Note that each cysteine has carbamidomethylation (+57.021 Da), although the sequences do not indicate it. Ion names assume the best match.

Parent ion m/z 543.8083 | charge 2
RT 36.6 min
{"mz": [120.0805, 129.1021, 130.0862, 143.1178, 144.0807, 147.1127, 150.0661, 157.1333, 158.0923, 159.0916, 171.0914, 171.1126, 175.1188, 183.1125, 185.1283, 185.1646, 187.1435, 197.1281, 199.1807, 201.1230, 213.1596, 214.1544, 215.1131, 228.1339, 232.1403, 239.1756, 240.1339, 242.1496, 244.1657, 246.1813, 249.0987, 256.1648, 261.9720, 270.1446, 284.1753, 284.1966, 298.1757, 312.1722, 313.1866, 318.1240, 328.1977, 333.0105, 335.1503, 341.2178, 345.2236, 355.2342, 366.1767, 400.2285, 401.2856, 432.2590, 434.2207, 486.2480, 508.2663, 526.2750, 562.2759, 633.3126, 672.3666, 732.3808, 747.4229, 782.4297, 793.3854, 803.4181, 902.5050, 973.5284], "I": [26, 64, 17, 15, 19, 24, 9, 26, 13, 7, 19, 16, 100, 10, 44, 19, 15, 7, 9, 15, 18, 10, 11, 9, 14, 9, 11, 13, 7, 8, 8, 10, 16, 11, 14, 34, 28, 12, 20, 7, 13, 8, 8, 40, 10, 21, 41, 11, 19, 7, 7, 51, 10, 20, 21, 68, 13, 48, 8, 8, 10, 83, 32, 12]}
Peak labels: y1 (175.12), y2 (335.15), y3 (434.22), y4 (562.28), y5 (633.31), y6 (732.38), y7 (803.42), y9 (973.53), b2 (185.13), b3 (284.20), b4 (355.23), y1-NH3 (158.09), y2-NH3 (318.12), a2 (157.13), int(AVA) (242.15), int(AVAV) (341.22)
Rank 1: LAVAVAQVCR (0.99)
PTMs: only the fixed ones
Molecular formula: C46H83N15O13S
Theoretical neutral mass: 1085.6015 Da
Intensity explained: 42%
Bond coverage: 9 of 9
Source protein: Pulmonary surfactant-associated protein B (SFTPB, P07988)
Location: 227-236
Protein's organism: Homo sapiens

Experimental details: Origin (species): Homo sapiens. The sample: clinical group: histologically normal; time: fetal; material: gut; extract: basic reversed-phase peptide fractionation; method: basic reversed-phase fractionation, LTQ Orbitrap Elite; fraction: 23. Dissociation method: HCD.